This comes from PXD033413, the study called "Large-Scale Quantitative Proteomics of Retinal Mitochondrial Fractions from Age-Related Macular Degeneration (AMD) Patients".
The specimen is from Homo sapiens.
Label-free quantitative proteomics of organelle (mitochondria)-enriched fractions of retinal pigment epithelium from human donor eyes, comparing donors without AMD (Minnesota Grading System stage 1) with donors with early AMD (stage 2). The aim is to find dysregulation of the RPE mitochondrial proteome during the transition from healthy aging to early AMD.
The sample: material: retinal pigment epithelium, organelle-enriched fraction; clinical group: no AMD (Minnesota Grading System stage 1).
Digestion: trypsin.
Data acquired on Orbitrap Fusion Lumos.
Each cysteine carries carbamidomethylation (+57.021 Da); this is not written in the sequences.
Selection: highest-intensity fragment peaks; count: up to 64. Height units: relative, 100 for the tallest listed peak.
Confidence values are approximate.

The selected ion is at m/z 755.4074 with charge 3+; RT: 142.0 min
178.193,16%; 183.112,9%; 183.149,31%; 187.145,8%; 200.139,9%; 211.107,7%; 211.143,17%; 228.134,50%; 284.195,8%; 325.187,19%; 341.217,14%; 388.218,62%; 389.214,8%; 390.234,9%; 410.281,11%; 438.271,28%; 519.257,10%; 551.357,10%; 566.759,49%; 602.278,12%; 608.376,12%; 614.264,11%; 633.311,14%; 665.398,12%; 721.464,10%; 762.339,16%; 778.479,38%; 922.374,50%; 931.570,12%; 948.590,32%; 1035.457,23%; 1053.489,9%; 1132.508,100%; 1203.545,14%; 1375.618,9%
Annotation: 183.149 = LP-CO internal | 200.139 = a2 | 211.107 = b2-NH3 | 211.143 = LP internal | 228.134 = b2 | 284.195 = IIG internal | 325.187 = NLP internal | 341.217 = b3 | 388.218 = y4 | 438.271 = b4 | 519.257 = y5 | 551.357 = b5 | 566.759 = y10^2 | 602.278 = y11^2 | 608.376 = PINIIG internal | 665.398 = b6 | 762.339 = y7 | 778.479 = b7 | 922.374 = y8 | 948.590 = b9 | 1035.457 = y9 | 1132.508 = y10 | 1203.545 = y11
Call: LNLPINIIGLAPLCENMPSGK
Confidence: 99%
Also possible: none
PTMs: only the fixed ones; Molecular formula: C100H170N26O29S2; Calculated mass: 2263.2068 Da; Precursor mass error: -2.9 ppm; Backbone bonds with an ion: 14 of 20; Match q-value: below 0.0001; Organism: Homo sapiens; Order taken from the database: L1-N2, I8-G9, E15-N16, P18-K21